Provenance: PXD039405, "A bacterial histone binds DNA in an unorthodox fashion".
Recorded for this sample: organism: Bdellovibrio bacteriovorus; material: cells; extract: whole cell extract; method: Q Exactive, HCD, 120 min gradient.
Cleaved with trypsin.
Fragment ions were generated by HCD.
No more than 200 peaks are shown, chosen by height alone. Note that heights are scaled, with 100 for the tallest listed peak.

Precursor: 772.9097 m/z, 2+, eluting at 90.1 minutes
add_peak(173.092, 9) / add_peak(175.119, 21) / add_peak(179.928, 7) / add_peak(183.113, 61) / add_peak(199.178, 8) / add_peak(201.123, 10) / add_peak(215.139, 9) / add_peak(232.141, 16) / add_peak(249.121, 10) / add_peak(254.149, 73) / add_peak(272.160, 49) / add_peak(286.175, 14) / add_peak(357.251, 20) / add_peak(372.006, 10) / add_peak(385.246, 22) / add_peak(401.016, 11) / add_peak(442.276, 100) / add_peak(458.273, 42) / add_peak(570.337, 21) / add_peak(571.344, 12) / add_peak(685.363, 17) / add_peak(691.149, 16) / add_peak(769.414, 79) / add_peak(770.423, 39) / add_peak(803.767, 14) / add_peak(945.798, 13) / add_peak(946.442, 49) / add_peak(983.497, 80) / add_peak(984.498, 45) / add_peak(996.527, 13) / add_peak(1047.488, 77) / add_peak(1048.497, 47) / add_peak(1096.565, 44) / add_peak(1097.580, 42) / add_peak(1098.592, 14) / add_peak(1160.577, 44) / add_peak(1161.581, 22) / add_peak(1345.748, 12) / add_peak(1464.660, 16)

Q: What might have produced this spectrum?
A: VTALLTNM(+15.99)DQPLGR (99%)

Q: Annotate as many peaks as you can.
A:
173.092: internal TA
175.119: y1
183.113: b2-H2O
201.123: b2
215.139: internal LT
232.141: y2
254.149: b3-H2O
272.160: b3
286.175: internal TAL
357.251: a4
385.246: b4
442.276: y4
570.337: y5
571.344: y5 iso1
685.363: y6
946.442: y8
1047.488: y9
1048.497: y9 iso1
1160.577: y10
1161.581: y10 iso1

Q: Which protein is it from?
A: thymidine phosphorylase (B9G79_00445, A0A1Z3N3V4, Bdellovibrio bacteriovorus), residues 234 to 247; it is shared, with other genes numbering 1.

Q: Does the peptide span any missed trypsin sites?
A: No missed cleavages.

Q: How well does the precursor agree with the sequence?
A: Against the calculated m/z of 772.9087, the error is +1.3 ppm.

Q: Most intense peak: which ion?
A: The peak at m/z 442.276 belongs to y4, i.e. the last 4 residues (PLGR), charge 1+.